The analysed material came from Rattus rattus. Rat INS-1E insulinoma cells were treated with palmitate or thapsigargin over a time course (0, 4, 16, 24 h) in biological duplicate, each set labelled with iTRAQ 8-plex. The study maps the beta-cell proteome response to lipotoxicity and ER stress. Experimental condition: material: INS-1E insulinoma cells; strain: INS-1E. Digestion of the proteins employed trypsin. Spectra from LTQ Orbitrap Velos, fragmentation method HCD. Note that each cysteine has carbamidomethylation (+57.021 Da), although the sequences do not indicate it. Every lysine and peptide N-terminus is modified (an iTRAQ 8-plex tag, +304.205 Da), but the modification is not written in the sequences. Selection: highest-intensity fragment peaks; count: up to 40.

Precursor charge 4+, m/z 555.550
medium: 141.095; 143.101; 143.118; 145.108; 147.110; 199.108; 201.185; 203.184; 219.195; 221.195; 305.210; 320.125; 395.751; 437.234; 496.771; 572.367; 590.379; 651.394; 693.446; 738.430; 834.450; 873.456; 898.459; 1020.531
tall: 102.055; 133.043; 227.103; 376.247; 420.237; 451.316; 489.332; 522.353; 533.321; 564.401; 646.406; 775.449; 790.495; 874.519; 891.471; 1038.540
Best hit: ALTEDGFLAVCSEAK, secure, 99%
Modified residues: only the fixed ones | Molecular formula: C83[13C]14H159N23[15N]2O31S | Bonds covered: 11 of 14 | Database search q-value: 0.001
Marked peaks:
y1 451.32
b1 376.25
y2 522.35
b2 489.33
b6 891.47
b7 1038.54
Imm-C(cam) 133.04
Imm-E 102.06
y4 738.43
b7-H2O 1020.53
b3-H2O 572.37
y5 898.46
cleaved tag 305.21
b6-H2O 873.46
b3 590.38
y3 651.39
b5 834.45
int(DGF) 320.13